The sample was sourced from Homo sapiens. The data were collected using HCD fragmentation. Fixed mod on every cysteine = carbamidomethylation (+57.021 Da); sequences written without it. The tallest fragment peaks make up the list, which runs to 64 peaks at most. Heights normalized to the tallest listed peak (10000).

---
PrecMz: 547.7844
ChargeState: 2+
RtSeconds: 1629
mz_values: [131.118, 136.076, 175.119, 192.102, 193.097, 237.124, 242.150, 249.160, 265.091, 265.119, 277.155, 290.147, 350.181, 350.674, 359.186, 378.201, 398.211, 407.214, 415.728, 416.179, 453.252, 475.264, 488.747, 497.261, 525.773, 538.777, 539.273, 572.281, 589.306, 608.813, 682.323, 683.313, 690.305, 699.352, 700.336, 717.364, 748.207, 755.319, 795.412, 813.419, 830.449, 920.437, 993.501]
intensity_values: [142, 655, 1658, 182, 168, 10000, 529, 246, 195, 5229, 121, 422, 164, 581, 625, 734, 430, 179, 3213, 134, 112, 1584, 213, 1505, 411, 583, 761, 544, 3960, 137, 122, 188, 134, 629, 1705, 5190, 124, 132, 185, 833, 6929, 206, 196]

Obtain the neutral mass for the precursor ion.
The value is 1093.554 Da, the product of (m/z − 1.00728) and 2.

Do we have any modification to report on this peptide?
No, none to report.

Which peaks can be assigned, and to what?
m/z 237.124: a2
m/z 830.449: y7
m/z 265.119: b2
m/z 717.364: y6
m/z 589.306: y5
m/z 415.728: y7 2+
m/z 700.336: y6-NH3
m/z 175.119: y1
m/z 475.264: y4
m/z 497.261: y8 2+
m/z 813.419: y7-NH3
m/z 539.273: prec-NH3 2+
m/z 378.201: b3
m/z 136.076: imm(Y)
m/z 699.352: y6-H2O
m/z 359.186: y6 2+
m/z 538.777: prec-H2O 2+
m/z 350.674: y6-NH3 2+
m/z 572.281: y5-NH3
m/z 242.150: internal LQ
m/z 290.147: y2
m/z 249.160: internal YL-CO
m/z 488.747: y8-NH3 2+
m/z 407.214: y7-NH3 2+
m/z 350.181: y6-H2O 2+
m/z 277.155: internal YL

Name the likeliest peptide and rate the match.
TYLQNGKDR - 0.99

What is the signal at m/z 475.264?
m/z 475.264 is assigned as y4, that is, the last 4 residues (GKDR), charge 1+.

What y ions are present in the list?
y1, y2, y4, y5, y6, y7 and y8.

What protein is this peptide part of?
Low affinity immunoglobulin gamma Fc region receptor III-B (FCGR3B, O75015), residues 140 to 148.

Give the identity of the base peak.
m/z 237.124 is a2: the first 2 residues (TY), charge 1+, minus CO.